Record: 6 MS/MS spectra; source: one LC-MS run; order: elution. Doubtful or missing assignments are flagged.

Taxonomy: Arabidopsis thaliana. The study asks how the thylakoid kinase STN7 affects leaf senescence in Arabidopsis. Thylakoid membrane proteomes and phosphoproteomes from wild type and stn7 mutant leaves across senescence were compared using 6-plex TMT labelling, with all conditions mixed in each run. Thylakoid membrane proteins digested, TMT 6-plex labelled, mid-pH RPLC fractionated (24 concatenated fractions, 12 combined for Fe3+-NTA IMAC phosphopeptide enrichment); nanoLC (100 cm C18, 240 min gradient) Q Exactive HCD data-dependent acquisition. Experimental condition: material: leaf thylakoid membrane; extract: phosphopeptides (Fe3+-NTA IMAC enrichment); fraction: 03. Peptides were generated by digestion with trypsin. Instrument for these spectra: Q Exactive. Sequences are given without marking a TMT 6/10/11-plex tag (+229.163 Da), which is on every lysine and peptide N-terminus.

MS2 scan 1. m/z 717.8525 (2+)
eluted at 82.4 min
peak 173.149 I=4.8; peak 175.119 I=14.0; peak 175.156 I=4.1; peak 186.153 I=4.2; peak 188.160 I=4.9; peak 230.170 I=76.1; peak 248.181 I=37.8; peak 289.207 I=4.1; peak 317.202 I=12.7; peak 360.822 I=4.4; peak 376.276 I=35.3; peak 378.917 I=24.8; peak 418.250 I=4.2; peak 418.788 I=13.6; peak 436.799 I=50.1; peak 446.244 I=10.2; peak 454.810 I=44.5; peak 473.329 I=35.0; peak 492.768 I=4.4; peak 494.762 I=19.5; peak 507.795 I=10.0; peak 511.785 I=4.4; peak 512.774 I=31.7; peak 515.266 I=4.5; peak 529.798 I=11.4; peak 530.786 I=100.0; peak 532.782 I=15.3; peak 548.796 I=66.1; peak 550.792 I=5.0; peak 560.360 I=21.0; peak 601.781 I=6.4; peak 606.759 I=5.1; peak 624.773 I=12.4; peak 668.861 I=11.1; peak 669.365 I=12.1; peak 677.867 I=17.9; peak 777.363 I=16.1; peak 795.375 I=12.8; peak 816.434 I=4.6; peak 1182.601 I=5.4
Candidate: SES[Phospho]FDSPK
Match probability: 95%
Ion assignments:
mz,ion
230.170,tag ion
289.207,a1
317.202,b1
376.276,y1
418.250,a2
446.244,b2
473.329,y2
515.266,b3-H3PO4
560.360,y3
668.861,p-H3PO4(2+)
669.365,p-H3PO4(2+)+i
777.363,b5-H3PO4

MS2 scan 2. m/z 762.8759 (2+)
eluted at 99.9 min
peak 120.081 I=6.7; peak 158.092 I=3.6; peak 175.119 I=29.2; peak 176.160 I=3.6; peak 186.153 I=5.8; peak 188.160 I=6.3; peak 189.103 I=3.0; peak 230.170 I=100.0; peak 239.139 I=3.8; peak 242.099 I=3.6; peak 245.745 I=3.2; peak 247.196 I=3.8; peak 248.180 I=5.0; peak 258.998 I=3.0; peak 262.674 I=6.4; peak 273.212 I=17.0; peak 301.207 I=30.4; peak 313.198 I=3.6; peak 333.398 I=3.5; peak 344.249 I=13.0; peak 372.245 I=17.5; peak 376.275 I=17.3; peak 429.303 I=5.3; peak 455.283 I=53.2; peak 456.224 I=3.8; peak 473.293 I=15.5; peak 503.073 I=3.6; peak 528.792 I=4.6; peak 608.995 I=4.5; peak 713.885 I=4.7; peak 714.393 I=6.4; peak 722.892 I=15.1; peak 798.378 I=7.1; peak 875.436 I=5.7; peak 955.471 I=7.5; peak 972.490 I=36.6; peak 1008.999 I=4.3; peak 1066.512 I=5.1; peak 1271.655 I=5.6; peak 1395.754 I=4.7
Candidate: AAT[Phospho]PPFNNLDR
Match probability: 85%
Ion assignments:
mz,ion
120.081,imm F
158.092,y1-NH3
175.119,y1
230.170,tag ion
273.212,a1
301.207,b1
344.249,a2
372.245,b2
455.283,b3-H3PO4
456.224,int(PPFN)
713.885,p-H3PO4(2+)
714.393,p-H3PO4(2+)+i
875.436,y7
955.471,y8-NH3
972.490,y8

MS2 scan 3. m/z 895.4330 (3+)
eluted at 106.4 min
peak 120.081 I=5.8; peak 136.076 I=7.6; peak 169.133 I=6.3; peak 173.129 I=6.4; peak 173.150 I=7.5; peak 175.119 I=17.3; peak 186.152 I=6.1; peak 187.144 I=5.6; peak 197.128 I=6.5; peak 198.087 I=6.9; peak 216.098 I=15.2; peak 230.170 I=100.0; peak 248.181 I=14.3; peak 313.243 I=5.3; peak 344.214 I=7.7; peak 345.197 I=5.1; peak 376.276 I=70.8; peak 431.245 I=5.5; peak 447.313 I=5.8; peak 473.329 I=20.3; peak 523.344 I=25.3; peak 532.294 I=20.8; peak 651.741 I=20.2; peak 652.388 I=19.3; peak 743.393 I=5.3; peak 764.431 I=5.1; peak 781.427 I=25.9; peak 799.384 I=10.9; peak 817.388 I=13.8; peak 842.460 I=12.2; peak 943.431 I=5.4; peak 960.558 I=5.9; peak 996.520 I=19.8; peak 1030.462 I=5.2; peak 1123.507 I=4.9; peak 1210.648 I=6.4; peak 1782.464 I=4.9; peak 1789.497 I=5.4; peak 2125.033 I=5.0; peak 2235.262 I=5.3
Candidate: NSTS[Phospho]SESGSQSITLSQEEFK
Match probability: 50%
Runners-up: NSTSS[Phospho]ESGSQSITLSQEEFK (confidence 35%); NSTSSES[Phospho]GSQSITLSQEEFK (confidence 5%)
The site of the modification is ambiguous.
Ion assignments under the best match:
mz,ion
120.081,imm F
230.170,tag ion
344.214,b1
376.276,y1
431.245,b2
523.344,y2
532.294,b3
652.388,y3
781.427,y4
817.388,b6-H3PO4
996.520,y6
1210.648,y8

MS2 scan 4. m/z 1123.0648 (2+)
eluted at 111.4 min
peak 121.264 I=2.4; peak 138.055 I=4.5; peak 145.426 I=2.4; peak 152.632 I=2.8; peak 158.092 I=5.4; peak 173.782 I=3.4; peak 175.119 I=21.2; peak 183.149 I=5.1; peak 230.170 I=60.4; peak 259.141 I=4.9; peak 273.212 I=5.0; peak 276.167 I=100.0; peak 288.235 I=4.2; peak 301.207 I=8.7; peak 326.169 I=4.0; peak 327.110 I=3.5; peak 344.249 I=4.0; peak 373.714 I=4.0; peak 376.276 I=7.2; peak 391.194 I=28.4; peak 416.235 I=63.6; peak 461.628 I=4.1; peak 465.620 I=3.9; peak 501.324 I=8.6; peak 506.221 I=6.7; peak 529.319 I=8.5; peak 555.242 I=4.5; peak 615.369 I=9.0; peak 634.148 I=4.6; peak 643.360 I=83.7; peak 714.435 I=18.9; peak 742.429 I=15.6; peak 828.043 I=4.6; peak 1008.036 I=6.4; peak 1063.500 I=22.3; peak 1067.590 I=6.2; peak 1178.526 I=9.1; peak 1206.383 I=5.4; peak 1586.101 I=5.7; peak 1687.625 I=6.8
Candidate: ADLNVPLDDNQTITDDTR
Match probability: 99%
Ion assignments:
mz,ion
158.092,y1-NH3
175.119,y1
230.170,tag ion
259.141,y2-NH3
273.212,a1
276.167,y2
301.207,b1
326.169,int(PLD)
391.194,y3
416.235,b2
501.324,a3
506.221,y4
529.319,b3
555.242,int(PLDDN)
615.369,a4
643.360,b4
714.435,a5
742.429,b5
1063.500,y9
1067.590,b8
1178.526,y10

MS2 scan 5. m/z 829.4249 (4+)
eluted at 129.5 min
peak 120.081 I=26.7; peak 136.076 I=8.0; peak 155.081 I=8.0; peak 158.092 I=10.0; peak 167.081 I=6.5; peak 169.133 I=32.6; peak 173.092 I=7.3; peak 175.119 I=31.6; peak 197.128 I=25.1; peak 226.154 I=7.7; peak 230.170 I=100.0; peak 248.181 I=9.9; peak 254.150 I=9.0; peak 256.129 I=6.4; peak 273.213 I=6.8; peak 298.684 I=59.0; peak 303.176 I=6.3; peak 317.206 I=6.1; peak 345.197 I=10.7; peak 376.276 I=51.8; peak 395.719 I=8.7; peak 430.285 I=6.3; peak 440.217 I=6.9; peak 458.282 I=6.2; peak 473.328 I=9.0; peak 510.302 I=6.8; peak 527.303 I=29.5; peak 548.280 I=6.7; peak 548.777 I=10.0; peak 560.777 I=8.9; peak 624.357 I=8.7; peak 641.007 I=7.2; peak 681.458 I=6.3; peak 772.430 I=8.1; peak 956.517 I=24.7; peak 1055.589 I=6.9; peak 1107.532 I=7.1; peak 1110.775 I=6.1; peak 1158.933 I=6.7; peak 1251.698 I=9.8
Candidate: DLS[Phospho]PPSTADAVNVTATDVPVVPSSSAPGVVR
Match probability: 85%
Ion assignments:
mz,ion
158.092,y1-NH3
175.119,y1
230.170,tag ion
254.150,int(PGV)
256.129,int(SAP)
317.206,a1
345.197,b1
458.282,b2
510.302,y5-NH3
527.303,b3-H3PO4
624.357,b4-H3PO4
772.430,y8
956.517,y10
1055.589,y11
1251.698,y13

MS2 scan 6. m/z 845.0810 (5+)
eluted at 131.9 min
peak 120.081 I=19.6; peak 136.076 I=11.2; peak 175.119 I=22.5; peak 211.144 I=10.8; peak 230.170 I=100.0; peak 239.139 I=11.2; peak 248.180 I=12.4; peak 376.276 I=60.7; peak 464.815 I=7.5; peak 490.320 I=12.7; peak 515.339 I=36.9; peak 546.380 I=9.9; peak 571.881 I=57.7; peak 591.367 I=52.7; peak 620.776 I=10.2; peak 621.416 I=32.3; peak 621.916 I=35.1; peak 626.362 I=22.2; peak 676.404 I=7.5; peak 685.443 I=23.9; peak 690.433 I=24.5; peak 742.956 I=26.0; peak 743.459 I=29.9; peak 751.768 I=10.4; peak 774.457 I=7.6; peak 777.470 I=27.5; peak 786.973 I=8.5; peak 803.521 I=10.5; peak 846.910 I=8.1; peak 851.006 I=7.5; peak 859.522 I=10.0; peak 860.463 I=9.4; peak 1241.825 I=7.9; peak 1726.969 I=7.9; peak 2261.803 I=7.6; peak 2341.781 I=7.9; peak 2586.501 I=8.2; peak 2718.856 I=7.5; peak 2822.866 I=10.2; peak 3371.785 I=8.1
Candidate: IKEVTIVQDS[Phospho]AGQIGESQTKPTSPGVLVTNK
Match probability: 40%
Runners-up: IKEVTIVQDSAGQIGESQTKPTS[Phospho]PGVLVTNK (confidence 35%); IKEVTIVQDSAGQIGESQTKPT[Phospho]SPGVLVTNK (confidence 5%)
The site of the modification is ambiguous.
Ion assignments under the best match:
mz,ion
230.170,tag ion
376.276,y1
464.815,b4(2+)
490.320,y2
515.339,b5(2+)
571.881,b6(2+)
591.367,y3
621.416,b7(2+)
621.916,b7(2+)+i
685.443,b8(2+)
690.433,y4
742.956,b9(2+)
743.459,b9(2+)+i
777.470,b10-H3PO4(2+)
803.521,y5
1241.825,b7